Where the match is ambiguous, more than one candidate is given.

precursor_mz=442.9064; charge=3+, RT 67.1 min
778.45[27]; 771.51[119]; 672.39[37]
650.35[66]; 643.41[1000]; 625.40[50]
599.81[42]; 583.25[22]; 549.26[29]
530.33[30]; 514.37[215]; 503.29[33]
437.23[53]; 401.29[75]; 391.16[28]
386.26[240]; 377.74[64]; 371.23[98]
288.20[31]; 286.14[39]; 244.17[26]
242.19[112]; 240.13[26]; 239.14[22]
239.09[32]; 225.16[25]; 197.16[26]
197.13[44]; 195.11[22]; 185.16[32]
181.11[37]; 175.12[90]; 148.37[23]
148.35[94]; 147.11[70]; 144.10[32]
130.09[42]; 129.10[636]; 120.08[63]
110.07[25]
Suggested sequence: KGESFKFDQLK - 0.90
Explained intensity: 34% | Precursor neutral mass: 1325.697 Da | Residues the ladder does not order: G2-F5, D8-L10
Fragment annotation: 147.11 -> y1 +K | 503.29 -> y4 +DQL | 650.35 -> y5 +F | 778.45 -> y6 +K | 599.81 -> y10++ | 549.26 -> b5 | 129.10 -> y1-H2O | 130.09 -> y1-NH3 | 242.19 -> y2-H2O | 371.23 -> y3-NH3 | 437.23 -> precursor-NH3+++ | 120.08 -> immonium F

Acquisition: The sample: organism: Saccharomyces cerevisiae. Peptides were generated by digestion with trypsin. Fragmented using HCD.